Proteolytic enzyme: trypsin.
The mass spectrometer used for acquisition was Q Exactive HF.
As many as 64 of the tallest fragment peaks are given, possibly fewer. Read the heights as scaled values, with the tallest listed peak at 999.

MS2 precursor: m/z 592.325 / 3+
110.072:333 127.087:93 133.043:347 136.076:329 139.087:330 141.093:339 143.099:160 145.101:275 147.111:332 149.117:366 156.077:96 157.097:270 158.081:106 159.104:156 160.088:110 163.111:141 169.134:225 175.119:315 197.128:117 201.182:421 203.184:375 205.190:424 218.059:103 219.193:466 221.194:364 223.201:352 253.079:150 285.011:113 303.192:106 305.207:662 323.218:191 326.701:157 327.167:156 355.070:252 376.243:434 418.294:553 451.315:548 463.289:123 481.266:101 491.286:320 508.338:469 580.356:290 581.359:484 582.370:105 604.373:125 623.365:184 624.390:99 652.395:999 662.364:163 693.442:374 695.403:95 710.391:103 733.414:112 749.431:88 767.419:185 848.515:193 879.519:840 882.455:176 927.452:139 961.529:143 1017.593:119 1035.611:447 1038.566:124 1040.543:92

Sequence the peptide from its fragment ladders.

The 3+ precursor ion, m/z 592.325, has neutral mass 1773.953 Da.

The y ions, taken from the C-terminus, build up from water plus a proton (19.018):
y1 451.315: +432.297 = K(+304.21)
y2 508.338: +57.023 = G
y3 623.365: +115.027 = D
y4 710.391: +87.026 = S
y5 767.419: +57.028 = G
y6 927.452: +160.033 = C(+57.02)
What remains between the final y ion and the whole peptide (MH+)? 847.51 = unidentified residues

b series, reading in from the N-terminus, initial value a proton (1.007):
b1 418.294: +417.287 = L/I with the terminal +304.21
b2 581.359: +163.065 = Y
b3 652.395: +71.036 = A
b5 848.515: +196.120 = a gap that fits P + V (order open)

Result: [+304.2054]-LYA<196.120>C[+57.0215]GSDGK[+304.2054], incomplete where a mass is shown. Read L as L or I.

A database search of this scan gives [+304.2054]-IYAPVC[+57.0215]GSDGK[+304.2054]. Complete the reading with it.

196.120 = PV (calculated 196.121)
Whole peptide: calculated 1773.954 Da, measured 1773.953.

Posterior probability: 99%
Interpreted peaks:
immonium C(cam)	133.04
immonium Y	136.08
b1	418.29
y1	451.32
y2	508.34
b2	581.36
y3	623.37
b3	652.40
y4	710.39
y5	767.42
b5	848.52
y6	927.45